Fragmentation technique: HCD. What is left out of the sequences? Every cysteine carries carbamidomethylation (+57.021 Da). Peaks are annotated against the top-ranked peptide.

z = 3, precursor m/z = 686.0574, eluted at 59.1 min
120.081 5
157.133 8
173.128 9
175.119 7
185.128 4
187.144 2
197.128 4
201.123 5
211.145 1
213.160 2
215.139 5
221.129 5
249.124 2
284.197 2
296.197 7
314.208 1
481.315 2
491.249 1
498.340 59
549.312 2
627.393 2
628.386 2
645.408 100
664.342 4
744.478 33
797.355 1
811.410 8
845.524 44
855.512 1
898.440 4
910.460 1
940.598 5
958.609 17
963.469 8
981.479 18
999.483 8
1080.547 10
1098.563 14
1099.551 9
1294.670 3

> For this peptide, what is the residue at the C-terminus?
Arginine [R].

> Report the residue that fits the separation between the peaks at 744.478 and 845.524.
A residue mass of 101.048, that of threonine (T), matches the observed gap of 101.046.

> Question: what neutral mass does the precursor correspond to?
Neutral mass = 3 × (m/z − 1.00728) = 2055.150 Da.

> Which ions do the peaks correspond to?
- 175.119: y(1)
- 498.340: y(4)
- 645.408: y(5)
- 744.478: y(6)
- 845.524: y(7)
- 958.609: y(8)
- 664.342: b(5)
- 811.410: b(6)
- 898.440: b(7)
- 999.483: b(8)
- 1098.563: b(9)
- 481.315: y(4)-NH3
- 628.386: y(5)-NH3
- 940.598: y(8)-H2O
- 981.479: b(8)-H2O
- 491.249: b(8)-H2O(2+)
- 1080.547: b(9)-H2O
- 1294.670: b(11)-H2O
- 173.128: int. TV-CO
- 187.144: int. LT-CO
- 197.128: int. LT-H2O
- 201.123: int. TV
- 211.145: int. PI
- 213.160: int. VL
- 215.139: int. LT
- 296.197: int. TVL-H2O
- 314.208: int. TVL
- 120.081: imm. F

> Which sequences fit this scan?
- [Carbamyl]-IVRHDFSTVLTVFPILR | 0.90

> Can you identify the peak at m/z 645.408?
Identity of m/z 645.408: y(5) - the last 5 residues (FPILR), charge 1+.

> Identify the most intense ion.
What appears at m/z 645.408 is y(5), namely the last 5 residues (FPILR), charge 1+.